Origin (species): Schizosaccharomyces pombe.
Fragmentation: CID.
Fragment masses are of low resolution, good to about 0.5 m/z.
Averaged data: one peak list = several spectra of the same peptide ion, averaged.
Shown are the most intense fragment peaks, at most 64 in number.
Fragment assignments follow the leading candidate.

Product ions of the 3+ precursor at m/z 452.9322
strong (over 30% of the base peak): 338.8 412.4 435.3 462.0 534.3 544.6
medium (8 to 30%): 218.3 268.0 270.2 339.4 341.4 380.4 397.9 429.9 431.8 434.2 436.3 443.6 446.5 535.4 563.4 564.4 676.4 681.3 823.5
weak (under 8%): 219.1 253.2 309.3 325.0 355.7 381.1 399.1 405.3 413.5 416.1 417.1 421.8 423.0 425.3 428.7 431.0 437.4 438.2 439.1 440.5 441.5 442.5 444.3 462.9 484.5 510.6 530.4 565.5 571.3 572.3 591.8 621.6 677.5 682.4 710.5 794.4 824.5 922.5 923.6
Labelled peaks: y3 2+ 218.3 | b2-NH3 253.2 | b2 270.2 | b6 2+ 338.8 | y5 2+ 341.4 | y6 2+ 397.9 | b7 2+ 412.4 | y3 435.3 | y3 M+1 436.3 | b8 2+ 462.0 | y4 534.3 | y4 M+1 535.4 | y9 2+ 544.6 | b5 563.4 | b5 M+1 564.4 | b10 2+ 591.8 | b6 676.4 | b6 M+1 677.5 | y5 681.3 | y5 M+1 682.4 | y6 794.4 | b7 823.5 | b7 M+1 824.5 | b8 922.5 | b8 M+1 923.6
Proposed sequence: LRPPVLM[Oxidation]VPYR (99%)
Modified residues: oxidation on M7 | Elemental formula: C63H105N17O14S | Monoisotopic mass: 1355.7748 Da | Explained intensity: 72% | From protein: C-22 sterol desaturase ERG5 (erg5, O13820)